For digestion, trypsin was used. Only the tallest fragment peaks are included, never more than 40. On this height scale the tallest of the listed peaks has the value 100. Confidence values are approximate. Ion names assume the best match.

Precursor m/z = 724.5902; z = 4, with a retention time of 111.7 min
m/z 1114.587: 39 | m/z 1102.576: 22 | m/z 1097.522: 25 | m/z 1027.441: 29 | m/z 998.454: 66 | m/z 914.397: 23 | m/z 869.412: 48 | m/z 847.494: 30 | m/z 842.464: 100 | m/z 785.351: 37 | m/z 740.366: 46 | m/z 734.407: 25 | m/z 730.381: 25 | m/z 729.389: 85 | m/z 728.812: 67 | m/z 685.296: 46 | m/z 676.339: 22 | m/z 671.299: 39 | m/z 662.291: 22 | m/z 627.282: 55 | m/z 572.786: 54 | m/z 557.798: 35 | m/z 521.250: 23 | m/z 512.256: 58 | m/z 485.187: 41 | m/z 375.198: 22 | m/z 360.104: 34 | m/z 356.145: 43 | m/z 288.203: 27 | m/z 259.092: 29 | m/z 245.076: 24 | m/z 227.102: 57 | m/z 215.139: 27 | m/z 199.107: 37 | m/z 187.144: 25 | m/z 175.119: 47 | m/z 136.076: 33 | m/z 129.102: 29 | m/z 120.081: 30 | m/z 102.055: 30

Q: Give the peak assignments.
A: 175.119 [y1 +R] | 375.198 [y3 +AE] | 512.256 [y4 +H] | 627.282 [y5 +D] | 740.366 [y6 +I] | 869.412 [y7 +E] | 998.454 [y8 +E] | 1097.522 [y9 +V] | 671.299 [y11++ +ED] | 728.812 [y12++ +N[Deamidated]] | 785.351 [y13++ +L] | 914.397 [y15++ +EE] | 1027.441 [y17++ +PE] | 685.296 [y17+++] | 215.139 [b2 +LT] | 842.464 [b7] | 662.291 [y11-H2O++] | 187.144 [a2] | 199.107 [PE-CO internal] | 227.102 [PE internal] | 245.076 [N[Deamidated]E internal] | 259.092 [EE internal] | 356.145 [PEE internal] | 360.104 [N[Deamidated]ED internal] | 485.187 [PEEE internal] | 102.055 [imm(E)]

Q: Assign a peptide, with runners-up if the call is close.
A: LTQKEEIPEEELN[Deamidated]EDVEEIDHAER, secure

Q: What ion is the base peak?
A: m/z 842.464 is due to b7, that is, the first 7 residues (LTQKEEI), charge 1+.